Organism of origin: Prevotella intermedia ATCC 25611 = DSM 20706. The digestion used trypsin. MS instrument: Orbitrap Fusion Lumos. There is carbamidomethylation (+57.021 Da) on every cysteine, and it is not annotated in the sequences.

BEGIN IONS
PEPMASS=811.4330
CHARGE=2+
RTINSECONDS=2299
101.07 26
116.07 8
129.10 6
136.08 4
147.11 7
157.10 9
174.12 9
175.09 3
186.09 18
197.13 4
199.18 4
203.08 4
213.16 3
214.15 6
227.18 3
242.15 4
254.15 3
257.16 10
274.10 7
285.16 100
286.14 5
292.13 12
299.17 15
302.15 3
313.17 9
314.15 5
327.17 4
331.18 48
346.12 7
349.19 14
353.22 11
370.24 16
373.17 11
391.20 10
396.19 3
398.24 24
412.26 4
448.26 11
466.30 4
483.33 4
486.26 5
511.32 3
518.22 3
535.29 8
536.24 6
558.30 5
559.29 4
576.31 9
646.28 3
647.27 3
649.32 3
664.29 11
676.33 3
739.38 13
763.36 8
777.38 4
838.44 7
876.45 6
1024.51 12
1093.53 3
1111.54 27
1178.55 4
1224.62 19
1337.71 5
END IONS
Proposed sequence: VGQIISGEVYQVW[+15.9949]K
Estimated probability: 0.90
Modified residues: oxidation on W13
Calculated monoisotopic mass: 1620.8512 Da
Precursor mass error: +0.2 ppm
Explained intensity: 77%
Bonds covered: 11 of 13
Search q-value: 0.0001
Protein's organism: Prevotella intermedia
Residues the ladder does not order: V1-G2, G7-E8
Fragment matches:
m/z 147.11: y1+
m/z 349.19: y2+
m/z 448.26: y3+
m/z 576.31: y4+
m/z 739.38: y5+
m/z 838.44: y6+
m/z 1024.51: y8+
m/z 1111.54: y9+
m/z 1224.62: y10+
m/z 1337.71: y11+
m/z 157.10: b2+
m/z 285.16: b3+
m/z 398.24: b4+
m/z 511.32: b5+
m/z 331.18: y2-H2O+
m/z 558.30: y4-H2O+
m/z 559.29: y4-NH3+
m/z 1093.53: y9-H2O+
m/z 129.10: a2+
m/z 257.16: a3+
m/z 370.24: a4+
m/z 483.33: a5+
m/z 186.09: internal-GQ
m/z 199.18: internal-II-CO
m/z 214.15: internal-QI-CO
m/z 227.18: internal-II
m/z 242.15: internal-QI
m/z 274.10: internal-SGE
m/z 286.14: internal-GEV
m/z 292.13: internal-YQ
m/z 299.17: internal-GQI
m/z 302.15: internal-VW[+15.9949]
m/z 373.17: internal-SGEV
m/z 391.20: internal-VYQ
m/z 412.26: internal-GQII
m/z 101.07: immonium Q
m/z 136.08: immonium Y